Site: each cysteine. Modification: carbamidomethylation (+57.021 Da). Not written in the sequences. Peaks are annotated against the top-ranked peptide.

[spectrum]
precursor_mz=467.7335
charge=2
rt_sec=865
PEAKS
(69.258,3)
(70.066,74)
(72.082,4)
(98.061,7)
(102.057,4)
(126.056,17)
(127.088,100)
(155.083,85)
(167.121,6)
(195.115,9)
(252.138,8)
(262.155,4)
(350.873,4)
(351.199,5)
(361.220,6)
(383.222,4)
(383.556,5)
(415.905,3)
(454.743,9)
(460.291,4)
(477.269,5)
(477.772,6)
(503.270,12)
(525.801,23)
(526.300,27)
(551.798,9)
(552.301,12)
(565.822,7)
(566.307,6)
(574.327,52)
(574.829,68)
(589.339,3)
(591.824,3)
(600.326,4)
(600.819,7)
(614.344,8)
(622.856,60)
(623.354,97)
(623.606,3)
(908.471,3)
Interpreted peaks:
ion	m/z
y(2) +SR	262.155
y(3) +V	361.220
y(4) +V	460.291
y(5) +E	589.339
a(1)	102.057
immonium V	72.082
Matches:
1. ESEEVVSR (60%)
Precursor neutral mass: 933.452 Da

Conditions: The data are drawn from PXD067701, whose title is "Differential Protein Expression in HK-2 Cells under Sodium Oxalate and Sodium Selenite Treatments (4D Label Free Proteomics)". The biological source of the sample is Homo sapiens. Sample details: strain: HK-2; material: cells. Digestion was done with trypsin. Note that the data were acquired on Q Exactive with HCD fragmentation.